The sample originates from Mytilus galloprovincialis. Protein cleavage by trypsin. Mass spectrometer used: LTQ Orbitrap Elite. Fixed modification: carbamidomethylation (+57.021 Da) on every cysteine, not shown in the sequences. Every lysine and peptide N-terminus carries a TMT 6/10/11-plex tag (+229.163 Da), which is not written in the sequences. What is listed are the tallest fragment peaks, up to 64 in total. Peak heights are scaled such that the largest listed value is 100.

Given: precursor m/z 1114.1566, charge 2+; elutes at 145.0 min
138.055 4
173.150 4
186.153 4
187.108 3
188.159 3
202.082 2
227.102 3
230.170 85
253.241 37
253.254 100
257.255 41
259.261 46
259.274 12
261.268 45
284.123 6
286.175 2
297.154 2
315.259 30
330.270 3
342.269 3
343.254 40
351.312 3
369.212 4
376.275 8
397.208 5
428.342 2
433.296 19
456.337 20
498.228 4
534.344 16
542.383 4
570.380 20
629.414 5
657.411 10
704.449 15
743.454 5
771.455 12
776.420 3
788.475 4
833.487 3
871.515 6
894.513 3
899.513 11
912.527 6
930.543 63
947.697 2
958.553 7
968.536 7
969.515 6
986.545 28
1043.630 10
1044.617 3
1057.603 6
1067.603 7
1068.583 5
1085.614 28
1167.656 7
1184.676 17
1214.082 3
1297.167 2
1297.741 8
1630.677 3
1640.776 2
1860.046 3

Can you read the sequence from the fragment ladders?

The 2+ precursor ion, m/z 1114.1566, has neutral mass 2226.299 Da.

From a start of water plus a proton (19.018), the y ions read from the C-terminal end:
y1 376.275: +357.257 = K(+229.16)
y2 433.296: +57.021 = G
y3 534.344: +101.048 = T
y5 704.449: +170.105 = a gap, perhaps A + V, or G + L/I
y6 833.487: +129.038 = E
y7 930.543: +97.056 = P
y8 1043.630: +113.087 = L/I
What is left from the last y ion to MH+: 1183.68 = an unassigned stretch

b fragments, read from the N-terminus, starting with one proton (1.007):
b1 343.254: +342.247 = L/I with the terminal +229.16
b2 456.337: +113.083 = L/I
b3 570.380: +114.043 = N
b4 657.411: +87.031 = S
b5 771.455: +114.044 = N
b6 899.513: +128.058 = Q
b7 986.545: +87.032 = S
b8 1085.614: +99.069 = V
b9 1184.676: +99.062 = V

Reading, N- to C-terminus: LLNSNQSVVLPE[170.105]TGK (unresolved stretches are given as masses). I and L are not distinguished.

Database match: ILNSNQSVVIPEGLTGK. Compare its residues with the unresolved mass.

The gap of 170.105 is GL, calculated 170.106.
Total: 2226.299 Da calculated, 2226.299 Da from the precursor.

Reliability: confident, 99%
Fragment ions: 376.275 (y1); 433.296 (y2); 534.344 (y3); 704.449 (y5); 833.487 (y6); 930.543 (y7); 1043.630 (y8); 343.254 (b1); 456.337 (b2); 570.380 (b3); 657.411 (b4); 771.455 (b5); 899.513 (b6); 986.545 (b7); 1085.614 (b8); 1184.676 (b9); 629.414 (y4-18); 912.527 (y7-18); 968.536 (b7-18); 969.515 (b7-17); 1067.603 (b8-18); 1068.583 (b8-17); 1167.656 (b9-17); 315.259 (a1); 428.342 (a2); 542.383 (a3); 871.515 (a6); 958.553 (a7); 187.108 (int. SV); 202.082 (int. NS); 227.102 (int. PE); 284.123 (int. PEG); 286.175 (int. SVV); 397.208 (int. IPEG); 230.170 (intact tag)